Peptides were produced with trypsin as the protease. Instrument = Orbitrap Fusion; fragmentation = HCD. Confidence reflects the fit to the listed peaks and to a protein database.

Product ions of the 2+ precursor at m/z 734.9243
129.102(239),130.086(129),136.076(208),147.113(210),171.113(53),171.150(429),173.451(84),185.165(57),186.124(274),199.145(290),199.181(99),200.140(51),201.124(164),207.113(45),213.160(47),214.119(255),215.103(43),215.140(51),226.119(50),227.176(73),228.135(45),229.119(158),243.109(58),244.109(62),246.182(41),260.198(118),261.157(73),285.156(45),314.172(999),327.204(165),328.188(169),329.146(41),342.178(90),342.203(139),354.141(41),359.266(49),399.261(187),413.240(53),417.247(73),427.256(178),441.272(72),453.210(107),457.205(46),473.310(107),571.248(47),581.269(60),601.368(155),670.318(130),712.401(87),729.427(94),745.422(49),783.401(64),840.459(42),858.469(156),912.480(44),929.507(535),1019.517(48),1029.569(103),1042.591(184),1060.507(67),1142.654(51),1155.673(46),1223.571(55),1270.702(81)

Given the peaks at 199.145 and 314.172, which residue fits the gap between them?
It works out to 115.027, which fits aspartate (D) (residue mass 115.027).

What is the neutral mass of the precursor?
Neutral mass: 1467.834 Da; formula: (m/z − 1.00728) × 2.

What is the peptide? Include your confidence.
1. VVDLIAEQGANVIK - secure, 99%

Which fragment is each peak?
314.172 → b3
929.507 → y9
171.150 → a2
199.145 → b2
186.124 → NV-CO internal
214.119 → NV internal
129.102 → y1-H2O
147.113 → y1
399.261 → a4
1042.591 → y10
427.256 → b4
328.188 → VDL internal
327.204 → NVI internal
201.124 → DL-CO internal
229.119 → DL internal
858.469 → y8
601.368 → y6
342.203 → DLI internal
130.086 → y1-NH3
260.198 → y2
473.310 → y4
199.181 → LI-CO internal
729.427 → y7
342.178 → GANV internal
712.401 → y7-NH3
1270.702 → y12
227.176 → LI internal
441.272 → VDLI internal
243.109 → GAN internal
185.165 → VI-CO internal
413.240 → DLIA internal
359.266 → y3
213.160 → VI internal
1155.673 → y11
285.156 → ANV internal
912.480 → y9-NH3
215.103 → VD internal
840.459 → y8-H2O
329.146 → AEQ internal

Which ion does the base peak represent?
The peak at m/z 314.172 is b3: the first 3 residues (VVD), charge 1+.

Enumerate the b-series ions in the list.
b2, b3 and b4.